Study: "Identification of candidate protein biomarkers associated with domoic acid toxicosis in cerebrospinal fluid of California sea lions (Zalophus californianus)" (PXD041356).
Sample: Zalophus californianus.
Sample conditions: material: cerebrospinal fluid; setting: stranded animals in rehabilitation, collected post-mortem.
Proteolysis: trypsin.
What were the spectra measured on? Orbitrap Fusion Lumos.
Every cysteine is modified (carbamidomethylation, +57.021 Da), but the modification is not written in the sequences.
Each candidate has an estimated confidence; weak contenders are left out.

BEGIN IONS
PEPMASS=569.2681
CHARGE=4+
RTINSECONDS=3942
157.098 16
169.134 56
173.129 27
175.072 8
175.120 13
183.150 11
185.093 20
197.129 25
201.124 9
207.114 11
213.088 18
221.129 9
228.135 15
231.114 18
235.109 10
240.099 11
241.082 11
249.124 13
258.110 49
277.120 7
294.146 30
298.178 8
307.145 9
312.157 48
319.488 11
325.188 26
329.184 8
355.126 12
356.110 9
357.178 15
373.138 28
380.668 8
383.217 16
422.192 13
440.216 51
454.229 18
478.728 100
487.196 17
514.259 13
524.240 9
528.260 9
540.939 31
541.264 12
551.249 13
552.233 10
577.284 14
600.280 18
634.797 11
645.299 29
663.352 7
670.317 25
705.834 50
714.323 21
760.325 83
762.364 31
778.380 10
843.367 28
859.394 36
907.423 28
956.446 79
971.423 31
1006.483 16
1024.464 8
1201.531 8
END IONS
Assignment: DSFHLNEQFTVPVDMMHAR
Confidence: 99%
Other possibilities: none found
PTMs: none
Molecular formula: C99H148N28O30S2
Monoisotopic mass: 2273.0358 Da
Bond coverage: 13 of 18
From protein: Alpha-2-antiplasmin isoform X1 (SERPINF2, A0A6J2B382)
Measured neutral mass: 2273.043 Da
Order not fixed by the main ion series: D1-H4, F9-T10, H17-A18
Peak identities:
  175.072 a2
  175.120 y1
  298.178 internal-TVP
  312.157 internal-PVD
  319.488 y8 3+
  357.178 internal-LNE
  380.668 y6 2+
  383.217 y3
  422.192 b7 2+
  478.728 y8 2+
  487.196 b4
  514.259 y4
  528.260 y9 2+
  600.280 b5
  645.299 y5
  714.323 b6
  760.325 y6
  843.367 b7
  859.394 y7
  956.446 y8
  971.423 b8
  1201.531 b10-H2O